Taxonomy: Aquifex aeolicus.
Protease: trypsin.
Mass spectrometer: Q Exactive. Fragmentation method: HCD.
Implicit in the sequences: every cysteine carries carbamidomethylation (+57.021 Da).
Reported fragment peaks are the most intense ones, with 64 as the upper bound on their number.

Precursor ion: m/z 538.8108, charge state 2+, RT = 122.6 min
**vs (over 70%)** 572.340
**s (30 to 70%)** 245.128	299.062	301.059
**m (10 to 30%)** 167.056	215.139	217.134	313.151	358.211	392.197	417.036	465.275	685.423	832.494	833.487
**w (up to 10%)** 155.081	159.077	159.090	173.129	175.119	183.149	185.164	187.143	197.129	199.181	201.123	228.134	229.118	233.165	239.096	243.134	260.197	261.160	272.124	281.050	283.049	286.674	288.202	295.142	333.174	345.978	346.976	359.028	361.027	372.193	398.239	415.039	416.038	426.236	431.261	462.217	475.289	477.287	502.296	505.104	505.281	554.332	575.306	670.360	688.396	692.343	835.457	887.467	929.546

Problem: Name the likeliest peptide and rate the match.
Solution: FPFIPGSAIK
Confidence in the match: 99%

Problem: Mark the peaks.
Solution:
| m/z | ion |
|---|---|
| 155.08 | internal PG |
| 159.08 | internal SA |
| 217.13 | a2 |
| 233.17 | internal FI-CO |
| 245.13 | b2 |
| 260.20 | y2 |
| 261.16 | internal FI |
| 286.67 | y6(2+) |
| 313.15 | internal PGSA |
| 358.21 | internal PFI |
| 392.20 | b3 |
| 426.24 | internal PGSAI |
| 465.28 | y9(2+) |
| 475.29 | y5 |
| 477.29 | a4 |
| 505.28 | b4 |
| 554.33 | y6-H2O |
| 572.34 | y6 |
| 685.42 | y7 |
| 832.49 | y8 |
| 929.55 | y9 |